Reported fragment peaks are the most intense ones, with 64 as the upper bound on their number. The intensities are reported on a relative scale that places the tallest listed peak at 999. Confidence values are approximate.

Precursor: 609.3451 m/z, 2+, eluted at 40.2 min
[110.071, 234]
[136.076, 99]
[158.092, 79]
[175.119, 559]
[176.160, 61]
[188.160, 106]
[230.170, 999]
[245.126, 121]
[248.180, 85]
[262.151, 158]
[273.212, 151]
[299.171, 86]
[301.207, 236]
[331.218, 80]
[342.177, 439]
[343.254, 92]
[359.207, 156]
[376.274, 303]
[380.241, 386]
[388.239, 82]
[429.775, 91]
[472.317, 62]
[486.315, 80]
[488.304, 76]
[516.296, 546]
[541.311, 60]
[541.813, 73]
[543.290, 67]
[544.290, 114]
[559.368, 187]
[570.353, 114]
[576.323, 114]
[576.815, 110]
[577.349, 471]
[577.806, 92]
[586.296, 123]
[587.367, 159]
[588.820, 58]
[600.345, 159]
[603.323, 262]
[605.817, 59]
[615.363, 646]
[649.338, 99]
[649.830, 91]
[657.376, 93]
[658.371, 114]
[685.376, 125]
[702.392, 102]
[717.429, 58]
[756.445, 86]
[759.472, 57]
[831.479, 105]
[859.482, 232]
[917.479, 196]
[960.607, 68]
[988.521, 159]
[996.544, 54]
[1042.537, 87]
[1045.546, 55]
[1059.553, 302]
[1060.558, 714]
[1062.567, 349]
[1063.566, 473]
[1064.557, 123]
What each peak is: 175.12 y1 +R | 262.15 y2 +S | 359.21 y3 +P | 603.32 y5 +PF | 702.39 y6 +V | 917.48 y8 +SQ | 301.21 b1 +[TMT6plex]-A | 388.24 b2 +S | 516.30 b3 +Q | 615.36 b4 +V | 859.48 b6 +PF | 158.09 y1-NH3 | 245.13 y2-NH3 | 342.18 y3-NH3 | 586.30 y5-NH3 | 273.21 a1 | 488.30 a3 | 587.37 a4 | 600.35 precursor-H2O 2+ | 230.17 tag ion
Likeliest peptide: [TMT6plex]-ASQVPFPSR 0.99
PTMs: a TMT 6/10/11-plex tag on the N-terminus; Calculated monoisotopic mass: 1216.6767 Da; Explained intensity: 46%; Bond coverage: 7 of 8; Specificity: one end was not made by the enzyme

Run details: The study's record names Homo sapiens and Mus musculus. Experimental condition: method: TMT isobaric labelling, high pH reversed-phase fractionation, nanoLC-MS/MS DDA; fraction: fraction 10. Peptides were generated by digestion with trypsin. Fragmentation type: HCD.